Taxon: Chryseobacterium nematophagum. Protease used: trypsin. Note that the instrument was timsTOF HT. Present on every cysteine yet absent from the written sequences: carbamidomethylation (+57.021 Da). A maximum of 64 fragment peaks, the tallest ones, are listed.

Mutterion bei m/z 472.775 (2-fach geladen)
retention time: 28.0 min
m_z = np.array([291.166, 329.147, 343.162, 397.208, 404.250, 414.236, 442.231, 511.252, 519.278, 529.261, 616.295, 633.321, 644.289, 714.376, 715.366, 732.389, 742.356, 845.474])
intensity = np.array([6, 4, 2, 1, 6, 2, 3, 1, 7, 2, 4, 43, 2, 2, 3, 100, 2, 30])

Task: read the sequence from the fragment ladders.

The neutral mass calculated from the precursor m/z 472.775 and charge 2+ is 943.535 Da.

The y series is read from the C-terminus and starts from water plus a proton (19.018):
y? 291.166: +272.148 = an unassigned stretch
y? 404.250: +113.084 = L/I
y? 519.278: +115.028 = D
y? 633.321: +114.043 = N
y? 732.389: +99.068 = V
y? 845.474: +113.085 = L/I
The last y ion falls 99.07 short of MH+, which corresponds to V

Reading, N- to C-terminus: VLVNDL[272.148 Da] (unresolved stretches are given as masses). Read L as L or I.

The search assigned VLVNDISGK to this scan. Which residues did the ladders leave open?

- SGK: calculated 272.148, observed 272.148
Its calculated mass is 943.534 Da, and the precursor gives 943.535.

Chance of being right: 99%
What each peak is: 732.389 -> y7 | 633.321 -> y6 | 845.474 -> y8 | 519.278 -> y5 | 291.166 -> y3 | 404.250 -> y4 | 329.147 -> int. VND | 616.295 -> y6-NH3 | 442.231 -> int. LVND | 715.366 -> y7-NH3 | 714.376 -> y7-H2O | 343.162 -> int. NDI | 414.236 -> y8-H2O 2+